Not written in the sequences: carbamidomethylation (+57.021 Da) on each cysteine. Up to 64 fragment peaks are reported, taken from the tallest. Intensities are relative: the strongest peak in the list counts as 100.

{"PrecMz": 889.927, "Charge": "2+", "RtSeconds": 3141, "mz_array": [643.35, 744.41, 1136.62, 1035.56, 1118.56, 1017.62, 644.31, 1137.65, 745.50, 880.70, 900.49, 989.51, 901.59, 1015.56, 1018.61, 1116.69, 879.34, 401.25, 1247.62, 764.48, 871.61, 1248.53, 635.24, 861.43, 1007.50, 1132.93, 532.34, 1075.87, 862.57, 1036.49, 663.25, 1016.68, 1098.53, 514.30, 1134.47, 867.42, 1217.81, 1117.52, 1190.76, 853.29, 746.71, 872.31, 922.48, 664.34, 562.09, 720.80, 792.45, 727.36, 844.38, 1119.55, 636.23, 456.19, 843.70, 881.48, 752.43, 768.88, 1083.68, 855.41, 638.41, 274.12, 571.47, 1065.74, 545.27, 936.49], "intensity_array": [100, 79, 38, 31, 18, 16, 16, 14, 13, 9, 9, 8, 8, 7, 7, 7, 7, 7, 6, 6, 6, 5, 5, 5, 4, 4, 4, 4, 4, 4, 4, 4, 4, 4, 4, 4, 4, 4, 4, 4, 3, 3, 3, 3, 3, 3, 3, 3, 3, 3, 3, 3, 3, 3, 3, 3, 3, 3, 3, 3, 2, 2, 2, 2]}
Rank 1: SSLMLMTDGVTPGNEAR
How sure: 0.99
Modifications: none | Formula: C72H123N21O27S2 | Backbone bonds with an ion: 7 of 16 | Protein: Alanine--tRNA ligase (alaS, U1F2J0) | Location: 295-311 | Protein's organism: Cutibacterium granulosum
Fragment ions:
401.25 b4-H2O
514.30 b5-H2O
532.34 b5
643.35 y6
644.31 y6 13C
727.36 y7-NH3
744.41 y7
745.50 y7 13C
764.48 b7
861.43 b8-H2O
880.70 precursor-H2O²⁺
900.49 y9
936.49 b9
1007.50 a10
1015.56 y10
1016.68 y10 13C
1017.62 b10-H2O
1018.61 b10-H2O 13C
1035.56 b10
1036.49 b10 13C
1098.53 y11-H2O
1116.69 y11
1117.52 y11 13C
1118.56 b11-H2O
1119.55 b11-H2O 13C
1136.62 b11
1137.65 b11 13C
1247.62 y12
1248.53 y12 13C

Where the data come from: Source species: Cutibacterium granulosum DSM 20700. The protein sample was treated with trypsin for digestion. The instrument was Orbitrap Fusion Lumos, and the fragmentation method was CID. MS2 resolution: low (0.5 m/z tolerance).